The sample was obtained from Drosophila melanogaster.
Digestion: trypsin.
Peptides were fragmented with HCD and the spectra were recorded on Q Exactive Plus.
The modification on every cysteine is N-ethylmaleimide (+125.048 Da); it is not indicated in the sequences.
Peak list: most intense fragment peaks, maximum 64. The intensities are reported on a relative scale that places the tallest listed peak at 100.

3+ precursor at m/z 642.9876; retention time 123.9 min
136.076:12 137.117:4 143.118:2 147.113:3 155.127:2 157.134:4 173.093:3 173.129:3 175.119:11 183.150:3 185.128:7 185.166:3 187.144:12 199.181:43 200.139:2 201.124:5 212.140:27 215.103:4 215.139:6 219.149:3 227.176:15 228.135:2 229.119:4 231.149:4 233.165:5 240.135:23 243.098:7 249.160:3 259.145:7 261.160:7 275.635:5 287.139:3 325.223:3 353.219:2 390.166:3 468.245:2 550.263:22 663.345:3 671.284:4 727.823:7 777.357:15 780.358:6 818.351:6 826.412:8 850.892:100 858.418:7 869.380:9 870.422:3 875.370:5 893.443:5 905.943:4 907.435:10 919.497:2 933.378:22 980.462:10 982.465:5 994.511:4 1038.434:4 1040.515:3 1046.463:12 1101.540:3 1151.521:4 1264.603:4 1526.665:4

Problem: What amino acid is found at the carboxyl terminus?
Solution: R (arginine).

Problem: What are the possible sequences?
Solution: LIFVCREDYLPYDR
Certainty: very high

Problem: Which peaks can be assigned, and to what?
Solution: immonium Y = 136.076, y1 = 175.119, a2 = 199.181, b2 = 227.176, int IF-CO = 233.165, int IF = 261.160, y4^2+ = 275.635, y4 = 550.263, y5 = 663.345, y10^2+ = 727.823, y11^2+ = 777.357, y6 = 826.412, y12^2+ = 850.892, y13^2+ = 907.435, b8 = 1101.540, b9 = 1264.603

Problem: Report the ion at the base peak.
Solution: m/z 850.892 corresponds to y12^2+, i.e. the last 12 residues (FVCREDYLPYDR), charge 2+.

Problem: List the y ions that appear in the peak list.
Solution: y1, y4, y5, y6, y10, y11, y12 and y13.

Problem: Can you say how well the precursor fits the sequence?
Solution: Calculation gives m/z 642.9855, hence an error of +3.3 ppm.

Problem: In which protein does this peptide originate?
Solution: EG:22E5.5 protein (EG:22E5.5, Q7K7B5), residues 279 to 292 (shared; other genes: 2).